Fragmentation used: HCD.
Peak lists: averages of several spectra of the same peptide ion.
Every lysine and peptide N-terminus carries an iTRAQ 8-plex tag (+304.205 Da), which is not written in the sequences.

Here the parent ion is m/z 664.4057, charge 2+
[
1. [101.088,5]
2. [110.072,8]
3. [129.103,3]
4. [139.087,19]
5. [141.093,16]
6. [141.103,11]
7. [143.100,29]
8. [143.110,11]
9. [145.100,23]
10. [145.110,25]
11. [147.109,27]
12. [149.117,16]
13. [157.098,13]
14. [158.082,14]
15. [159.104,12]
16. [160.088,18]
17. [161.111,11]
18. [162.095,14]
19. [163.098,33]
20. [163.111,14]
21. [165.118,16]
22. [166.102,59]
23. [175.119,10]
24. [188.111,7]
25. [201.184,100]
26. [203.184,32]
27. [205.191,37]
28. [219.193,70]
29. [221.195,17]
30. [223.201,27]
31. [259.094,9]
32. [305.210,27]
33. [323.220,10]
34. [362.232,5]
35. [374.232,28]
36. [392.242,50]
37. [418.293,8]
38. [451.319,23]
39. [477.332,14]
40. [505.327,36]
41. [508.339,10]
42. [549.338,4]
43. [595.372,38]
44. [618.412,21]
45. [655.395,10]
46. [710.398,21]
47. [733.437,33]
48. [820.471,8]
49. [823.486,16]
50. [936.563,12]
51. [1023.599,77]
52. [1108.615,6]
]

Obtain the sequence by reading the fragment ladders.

The precursor at m/z 664.4057 with charge 2+ has a neutral mass of 1326.797 Da.

In the y series, reading runs from the C-terminus and begins at water plus a proton (19.018):
y1 451.319: +432.301 = K(+304.21)
y2 508.339: +57.020 = G
y3 595.372: +87.033 = S
y4 710.398: +115.026 = D
y5 823.486: +113.088 = L/I
y6 936.563: +113.077 = L/I
MH+ - last y ion: 391.24 = S with the terminal +304.21

Stepping through the b ions from the N-terminus, beginning from a proton (1.007):
b1 392.242: +391.235 = S with the terminal +304.21
b2 505.327: +113.085 = L/I
b3 618.412: +113.085 = L/I
b4 733.437: +115.025 = D
b5 820.471: +87.034 = S
Step from the final b ion to the whole peptide (MH+ - H2O): 489.32 = a gap that could be G + K(+304.21)

Sequence matched: SLIDSGK (theoretical mass 1326.797 Da). The masses do not tell L from I, so that choice is not read from the ladders.

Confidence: 0.99
Fragment assignments:
* 305.21 = cleaved tag
* 392.24 = b(1)
* 451.32 = y(1)
* 477.33 = a(2)
* 505.33 = b(2)
* 508.34 = y(2)
* 595.37 = y(3)
* 618.41 = b(3)
* 655.40 = p-H2O²⁺
* 710.40 = y(4)
* 733.44 = b(4)
* 820.47 = b(5)
* 823.49 = y(5)
* 936.56 = y(6)